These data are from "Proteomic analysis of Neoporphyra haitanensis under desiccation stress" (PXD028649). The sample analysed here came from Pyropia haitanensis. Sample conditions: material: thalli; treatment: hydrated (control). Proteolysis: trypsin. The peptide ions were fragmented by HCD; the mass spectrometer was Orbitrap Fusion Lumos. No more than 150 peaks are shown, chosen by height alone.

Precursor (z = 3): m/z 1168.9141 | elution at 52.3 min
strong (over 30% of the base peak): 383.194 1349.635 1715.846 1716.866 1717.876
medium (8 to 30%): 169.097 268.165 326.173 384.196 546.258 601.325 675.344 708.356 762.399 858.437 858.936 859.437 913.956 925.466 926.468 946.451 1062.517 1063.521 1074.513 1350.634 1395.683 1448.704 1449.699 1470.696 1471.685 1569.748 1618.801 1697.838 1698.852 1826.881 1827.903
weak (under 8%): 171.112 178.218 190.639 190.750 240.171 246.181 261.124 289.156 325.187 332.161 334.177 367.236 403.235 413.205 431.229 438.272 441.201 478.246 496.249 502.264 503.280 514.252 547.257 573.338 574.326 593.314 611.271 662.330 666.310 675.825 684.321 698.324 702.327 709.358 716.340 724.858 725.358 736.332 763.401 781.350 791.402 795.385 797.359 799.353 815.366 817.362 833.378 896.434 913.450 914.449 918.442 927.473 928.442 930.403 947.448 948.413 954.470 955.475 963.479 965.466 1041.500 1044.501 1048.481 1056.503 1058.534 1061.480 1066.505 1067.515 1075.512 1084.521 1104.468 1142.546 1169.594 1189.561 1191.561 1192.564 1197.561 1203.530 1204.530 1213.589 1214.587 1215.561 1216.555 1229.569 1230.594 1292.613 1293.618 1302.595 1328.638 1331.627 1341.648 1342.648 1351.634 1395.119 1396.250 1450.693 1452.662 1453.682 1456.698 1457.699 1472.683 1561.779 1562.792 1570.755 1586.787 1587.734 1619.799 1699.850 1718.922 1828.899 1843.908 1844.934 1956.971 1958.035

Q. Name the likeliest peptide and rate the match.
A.
* GIYPAVDPLDSTSTMLQPGIVGTEHYSTAQEVK (confident, 99%)

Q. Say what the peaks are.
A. internal PA 169.097, b2 171.112, y2 246.181, internal YP 261.124, internal PAV 268.165, internal DPL 326.173, internal YPA 332.161, b3 334.177, internal PGIV 367.236, internal PAVD 383.194, internal PAVD 13C 384.196, a4 403.235, internal PLDS 413.205, b4 431.229, internal DPLD 441.201, b5 502.264, y4 503.280, internal PLDST 514.252, a6 573.338, y5 574.326, b6 601.325, y12-H2O 2+ 666.310, y13-NH3 2+ 716.340, y13 2+ 724.858, y13 2+ 13C 725.358, y7 762.399, y7 13C 763.401, y16 2+ 858.437, y16 2+ 13C 858.936, y16 2+ 13C2 859.437, y17-H2O 2+ 913.450, y17-NH3 2+ 913.956, y8 925.466, y8 13C 926.468, y8 13C2 927.473, y9-H2O 1044.501, y9 1062.517, y9 13C 1063.521, y10 1191.561, y10 13C 1192.564, y11 1292.613, y11 13C 1293.618, y12-H2O 1331.627, y12 1349.635, y12 13C 1350.634, y12 13C2 1351.634, y13 1448.704, y13 13C 1449.699, y13 13C2 1450.693, y14 1561.779, y14 13C 1562.792, y15 1618.801, y15 13C 1619.799, y16-H2O 1697.838, y16-H2O 13C 1698.852, y16-H2O 13C2 1699.850, y16 1715.846, y17-NH3 1826.881, y17 1843.908, y18 1956.971